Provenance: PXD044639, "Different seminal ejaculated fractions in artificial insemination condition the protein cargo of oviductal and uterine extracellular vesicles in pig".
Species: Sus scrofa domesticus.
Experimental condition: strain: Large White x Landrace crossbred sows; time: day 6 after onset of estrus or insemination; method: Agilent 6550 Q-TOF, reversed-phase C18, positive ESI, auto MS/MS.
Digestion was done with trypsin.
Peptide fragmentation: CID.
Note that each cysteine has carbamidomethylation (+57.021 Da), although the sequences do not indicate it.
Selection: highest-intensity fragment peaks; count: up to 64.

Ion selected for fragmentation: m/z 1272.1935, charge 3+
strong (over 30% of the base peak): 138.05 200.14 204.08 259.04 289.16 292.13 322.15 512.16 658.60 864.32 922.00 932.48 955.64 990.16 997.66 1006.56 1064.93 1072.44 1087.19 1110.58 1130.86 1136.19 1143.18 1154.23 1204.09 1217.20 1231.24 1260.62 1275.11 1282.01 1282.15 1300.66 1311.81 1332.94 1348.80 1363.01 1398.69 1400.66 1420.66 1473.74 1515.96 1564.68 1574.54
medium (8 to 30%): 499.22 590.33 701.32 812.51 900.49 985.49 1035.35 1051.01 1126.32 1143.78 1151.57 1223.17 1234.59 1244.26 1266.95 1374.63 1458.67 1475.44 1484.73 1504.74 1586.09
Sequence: DCDPTTGETDDEGYEDEYVLEDLEVTIADHIQK (tentative)
Observed mass: 3813.559 Da
Fragment ions: {"1006.56": "y9-H2O"}